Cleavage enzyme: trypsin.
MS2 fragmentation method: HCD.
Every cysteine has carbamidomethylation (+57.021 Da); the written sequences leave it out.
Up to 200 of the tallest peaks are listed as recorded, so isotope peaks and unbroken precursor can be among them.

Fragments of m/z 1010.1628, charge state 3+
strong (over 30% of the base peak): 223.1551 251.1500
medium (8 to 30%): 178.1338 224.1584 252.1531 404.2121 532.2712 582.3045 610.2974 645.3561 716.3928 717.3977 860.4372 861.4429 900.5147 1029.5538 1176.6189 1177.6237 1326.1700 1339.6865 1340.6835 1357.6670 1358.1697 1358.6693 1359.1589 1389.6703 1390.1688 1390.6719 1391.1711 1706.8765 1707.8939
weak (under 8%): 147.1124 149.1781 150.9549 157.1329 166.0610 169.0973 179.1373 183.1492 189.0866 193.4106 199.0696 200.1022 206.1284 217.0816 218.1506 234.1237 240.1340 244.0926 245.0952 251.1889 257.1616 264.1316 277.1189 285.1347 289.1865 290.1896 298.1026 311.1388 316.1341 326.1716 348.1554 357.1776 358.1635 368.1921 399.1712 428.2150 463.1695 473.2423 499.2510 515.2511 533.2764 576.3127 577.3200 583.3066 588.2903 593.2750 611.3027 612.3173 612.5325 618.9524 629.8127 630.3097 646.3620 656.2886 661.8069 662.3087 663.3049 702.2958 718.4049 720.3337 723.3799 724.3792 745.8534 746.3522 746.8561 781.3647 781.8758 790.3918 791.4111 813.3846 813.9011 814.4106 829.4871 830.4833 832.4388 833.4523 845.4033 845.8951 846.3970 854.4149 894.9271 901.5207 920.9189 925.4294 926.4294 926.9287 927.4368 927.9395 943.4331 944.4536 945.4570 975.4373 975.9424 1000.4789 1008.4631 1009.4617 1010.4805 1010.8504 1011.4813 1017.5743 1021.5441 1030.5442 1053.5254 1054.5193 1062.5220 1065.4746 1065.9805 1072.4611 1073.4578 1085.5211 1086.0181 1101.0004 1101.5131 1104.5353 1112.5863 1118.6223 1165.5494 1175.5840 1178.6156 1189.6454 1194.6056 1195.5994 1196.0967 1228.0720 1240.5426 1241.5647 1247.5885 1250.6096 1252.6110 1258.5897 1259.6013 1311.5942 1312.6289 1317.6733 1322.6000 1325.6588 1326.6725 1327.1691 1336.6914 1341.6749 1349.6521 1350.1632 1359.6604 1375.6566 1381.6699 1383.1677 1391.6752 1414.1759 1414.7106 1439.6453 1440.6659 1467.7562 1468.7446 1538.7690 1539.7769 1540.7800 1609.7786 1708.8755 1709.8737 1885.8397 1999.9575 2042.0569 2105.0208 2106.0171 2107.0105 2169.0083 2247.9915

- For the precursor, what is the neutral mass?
  In daltons, 3027.467, from (m/z − 1.00728) × 3.

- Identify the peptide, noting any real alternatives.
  {"HLPLDFHPM(+15.99)AM(+15.99)PAAQYFEAIALQDAAK": 0.99}

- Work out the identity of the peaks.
  251.1500 is b2; 223.1551 is a2; 1358.6693 is y25-CH4SO^2 13C2; 716.3928 is y7; 1358.1697 is y25-CH4SO^2 13C; 1390.6719 is y25^2 13C2; 610.2974 is internal-PLDFH; 1357.6670 is y25-CH4SO^2; 1176.6189 is y11; 252.1531 is b2 13C; 1390.1688 is y25^2 13C; 1339.6865 is y12; 1706.8765 is y16; 224.1584 is a2 13C; 900.5147 is y9; 532.2712 is y5; 1029.5538 is y10; 645.3561 is y6; 1389.6703 is y25^2; 1391.1711 is y25^2 13C3; 717.3977 is y7 13C; 1707.8939 is y16 13C; 1340.6835 is y12 13C; 404.2121 is y4; 1177.6237 is y11 13C; 860.4372 is b7; 861.4429 is b7 13C; 829.4871 is y8; 289.1865 is y3; 1538.7690 is y14; 1539.7769 is y14 13C; 901.5207 is y9 13C; 611.3027 is internal-PLDFH 13C; 1540.7800 is y14 13C2; 1467.7562 is y13; 661.8069 is b11^2; 646.3620 is y6 13C; 326.1716 is internal-PLD; 576.3127 is b5; 781.3647 is b14^2; 830.4833 is y8 13C; 745.8534 is b13^2; 845.4033 is b15^2; 662.3087 is b11^2 13C; 2169.0083 is y20; 473.2423 is internal-PLDF; 723.3799 is b6; 533.2764 is y5 13C; 746.3522 is b13^2 13C; 368.1921 is internal-PAAQ; 463.1695 is internal-PM(+15.99)AM(+15.99); 1322.6000 is b11; 1999.9575 is b17; 1175.5840 is b10; 428.2150 is internal-ALQD; 724.3792 is b6 13C; 218.1506 is y2; 169.0973 is internal-PA; 718.4049 is y7 13C2; 348.1554 is internal-FEA; 240.1340 is internal-PAA; 311.1388 is internal-YF; 1104.5353 is b9; 147.1124 is y1; 1000.4789 is b17^2; 746.8561 is b13^2 13C2; 357.1776 is internal-LQD; 316.1341 is internal-PM(+15.99)A; 588.2903 is b10^2; 515.2511 is y5-NH3; 244.0926 is internal-QD; 577.3200 is b5 13C; 200.1022 is internal-AQ; 277.1189 is internal-FE; 290.1896 is y3 13C; 285.1347 is internal-FH; 245.0952 is internal-PM(+15.99)
Likely co-fragmented peptide: IEDYYFATSQLAQTTLR, 2+, precursor 1010.51. Ions: 358.1635 is b3; 1017.5743 is y9; 1118.6223 is y10; 1189.6454 is y11